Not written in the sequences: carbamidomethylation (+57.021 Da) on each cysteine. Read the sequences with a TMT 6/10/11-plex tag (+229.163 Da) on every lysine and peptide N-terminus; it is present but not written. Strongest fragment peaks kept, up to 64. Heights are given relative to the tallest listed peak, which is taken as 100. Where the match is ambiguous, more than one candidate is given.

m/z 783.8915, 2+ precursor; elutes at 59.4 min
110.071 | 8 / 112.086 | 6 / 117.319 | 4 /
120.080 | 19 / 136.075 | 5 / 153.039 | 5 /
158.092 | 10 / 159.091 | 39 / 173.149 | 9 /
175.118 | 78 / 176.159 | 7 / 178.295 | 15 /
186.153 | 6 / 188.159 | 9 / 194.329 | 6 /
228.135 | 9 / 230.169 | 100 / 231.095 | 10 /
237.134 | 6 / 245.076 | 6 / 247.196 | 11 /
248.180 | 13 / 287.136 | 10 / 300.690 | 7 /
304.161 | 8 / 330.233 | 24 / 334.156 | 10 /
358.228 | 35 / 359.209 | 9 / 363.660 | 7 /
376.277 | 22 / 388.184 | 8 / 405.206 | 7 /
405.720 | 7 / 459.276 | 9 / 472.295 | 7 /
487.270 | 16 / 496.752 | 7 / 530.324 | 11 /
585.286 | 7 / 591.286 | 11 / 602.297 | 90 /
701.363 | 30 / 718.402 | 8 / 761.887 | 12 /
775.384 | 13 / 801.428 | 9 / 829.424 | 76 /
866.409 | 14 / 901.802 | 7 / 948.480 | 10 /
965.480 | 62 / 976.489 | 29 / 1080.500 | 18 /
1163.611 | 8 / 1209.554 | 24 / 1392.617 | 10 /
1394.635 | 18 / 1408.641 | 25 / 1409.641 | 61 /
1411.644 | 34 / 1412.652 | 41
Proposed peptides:
- QEDVQFWTER (confident, 99%)
Precursor mass error: +0.5 ppm | Matched intensity: 65% | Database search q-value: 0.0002 | Neutral mass: 1565.768 Da | Stretches of unproven order: none
Peak assignments: {"immonium R-NH3": 112.09, "immonium F": 120.08, "y1-NH3": 158.09, "immonium W": 159.09, "y1": 175.12, "int(VQ)": 228.14, "cleaved tag": 230.17, "int(TE)": 231.10, "int(ED)": 245.08, "y2-NH3": 287.14, "y2": 304.16, "a1": 330.23, "int(FW)": 334.16, "b1": 358.23, "y3-NH3": 388.18, "y3": 405.21, "a2": 459.28, "b2": 487.27, "y4": 591.29, "b3": 602.30, "b4": 701.36, "p-NH3^2": 775.38, "a5": 801.43, "b5": 829.42, "y6": 866.41, "y7": 965.48, "b6": 976.49, "y8": 1080.50, "y9": 1209.55}

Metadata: The study covers Homo sapiens and Mus musculus. The sample: method: TMT isobaric labelling, high pH reversed-phase fractionation, nanoLC-MS/MS DDA; fraction: fraction 7. Proteolytic enzyme: trypsin. Precursors were fragmented using HCD.